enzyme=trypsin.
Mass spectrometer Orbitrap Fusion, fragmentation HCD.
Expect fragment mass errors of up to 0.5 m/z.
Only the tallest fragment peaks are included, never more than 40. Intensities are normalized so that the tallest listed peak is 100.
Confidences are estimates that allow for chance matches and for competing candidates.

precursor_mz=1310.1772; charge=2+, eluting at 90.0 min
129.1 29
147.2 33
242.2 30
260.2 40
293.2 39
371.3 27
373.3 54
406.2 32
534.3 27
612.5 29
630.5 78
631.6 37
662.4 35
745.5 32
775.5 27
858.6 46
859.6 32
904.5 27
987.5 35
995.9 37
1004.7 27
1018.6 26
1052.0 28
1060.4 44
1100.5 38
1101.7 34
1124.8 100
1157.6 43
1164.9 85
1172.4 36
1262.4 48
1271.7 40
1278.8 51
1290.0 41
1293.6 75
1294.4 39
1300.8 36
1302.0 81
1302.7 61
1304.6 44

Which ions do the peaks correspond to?
y1 +K (147.2); y2 +I (260.2); y3 +L (373.3); y5 +QE (630.5); y6 +D (745.5); y7 +L (858.6); y8 +E (987.5); y9 +L (1100.5); b2 +YE (293.2); b3 +L (406.2); b4 +Q (534.3); b5 +Q (662.4); b6 +L (775.5); b7 +E (904.5); y1-H2O (129.1); y2-H2O (242.2); y5-H2O (612.5); y5 isotope (631.6); y7 isotope (859.6)

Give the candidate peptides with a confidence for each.
YELQQLEGSSDRILELDQELIK
Certainty: very strong, 99%
Next best: -

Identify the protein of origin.
DNA repair protein RAD50 (RAD50, Q92878), residues 462 to 483.

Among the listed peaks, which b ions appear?
b2, b3, b4, b5, b6 and b7.

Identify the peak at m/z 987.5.
The identity of the m/z 987.5 peak is y8: the last 8 residues (ELDQELIK), charge 1+.

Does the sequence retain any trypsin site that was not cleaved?
Missed sites: 1, after R12.